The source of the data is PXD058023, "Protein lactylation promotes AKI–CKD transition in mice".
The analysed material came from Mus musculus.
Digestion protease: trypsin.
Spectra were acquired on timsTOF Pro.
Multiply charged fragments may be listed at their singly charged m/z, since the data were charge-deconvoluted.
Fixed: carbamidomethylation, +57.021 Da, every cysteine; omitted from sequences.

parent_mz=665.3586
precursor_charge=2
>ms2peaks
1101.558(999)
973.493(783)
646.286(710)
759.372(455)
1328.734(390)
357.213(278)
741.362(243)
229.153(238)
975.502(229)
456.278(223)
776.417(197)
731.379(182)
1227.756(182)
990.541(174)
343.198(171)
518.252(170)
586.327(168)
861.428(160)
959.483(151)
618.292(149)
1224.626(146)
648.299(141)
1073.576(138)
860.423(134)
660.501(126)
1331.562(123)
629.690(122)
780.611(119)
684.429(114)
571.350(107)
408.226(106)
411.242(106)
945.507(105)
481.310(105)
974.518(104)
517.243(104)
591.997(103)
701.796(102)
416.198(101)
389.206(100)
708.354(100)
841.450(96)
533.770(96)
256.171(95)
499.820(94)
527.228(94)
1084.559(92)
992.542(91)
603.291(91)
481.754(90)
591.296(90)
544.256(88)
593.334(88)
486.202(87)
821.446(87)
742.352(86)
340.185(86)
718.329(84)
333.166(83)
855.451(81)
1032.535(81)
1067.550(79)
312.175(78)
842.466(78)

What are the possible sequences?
{"AALCTELK(hib)QPL": 0.90}

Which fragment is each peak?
[(229.15, "y2"), (357.21, "y3"), (571.35, "y4"), (684.43, "y5"), (416.20, "b4"), (517.24, "b5"), (646.29, "b6"), (759.37, "b7"), (973.49, "b8"), (1101.56, "b9"), (340.19, "y3-NH3"), (741.36, "b7-H2O"), (591.30, "b10-NH3^2"), (618.29, "a6"), (731.38, "a7"), (945.51, "a8"), (343.20, "int K(hib)Q"), (456.28, "int LK(hib)Q")]